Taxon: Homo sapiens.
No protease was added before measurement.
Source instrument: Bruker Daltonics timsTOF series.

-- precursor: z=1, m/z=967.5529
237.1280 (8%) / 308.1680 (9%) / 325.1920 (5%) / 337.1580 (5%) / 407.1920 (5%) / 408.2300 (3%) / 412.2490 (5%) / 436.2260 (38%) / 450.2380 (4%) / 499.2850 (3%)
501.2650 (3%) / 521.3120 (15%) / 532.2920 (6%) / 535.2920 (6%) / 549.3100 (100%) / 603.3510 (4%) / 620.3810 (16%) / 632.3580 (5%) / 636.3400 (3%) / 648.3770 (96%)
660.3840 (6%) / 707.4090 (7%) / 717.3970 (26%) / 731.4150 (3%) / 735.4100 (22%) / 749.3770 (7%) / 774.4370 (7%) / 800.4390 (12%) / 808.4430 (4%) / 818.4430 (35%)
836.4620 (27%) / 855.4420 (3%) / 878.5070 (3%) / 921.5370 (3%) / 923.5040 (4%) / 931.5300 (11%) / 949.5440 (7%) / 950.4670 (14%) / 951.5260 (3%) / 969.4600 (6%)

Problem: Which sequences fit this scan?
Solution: VHAQIVSTL
Probability correct: 0.99

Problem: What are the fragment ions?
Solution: b2 237.1280, b3 308.1680, internal HAQ 337.1580, a4 408.2300, internal AQIV 412.2490, b4 436.2260, internal HAQI 450.2380, a5 521.3120, b5-NH3 532.2920, b5 549.3100, a6 620.3810, b6 648.3770, y6 660.3840, a7 707.4090, b7-H2O 717.3970, y7 731.4150, b7 735.4100, b8-H2O 818.4430, b8 836.4620, p-H2O 949.5440

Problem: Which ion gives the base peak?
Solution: Ion b5 is the peak at m/z 549.3100: the first 5 residues (VHAQI), charge 1+.

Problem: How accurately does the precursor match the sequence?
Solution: The deviation from the calculated m/z of 967.5571 is -4.3 ppm.

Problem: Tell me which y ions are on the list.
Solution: y6 and y7.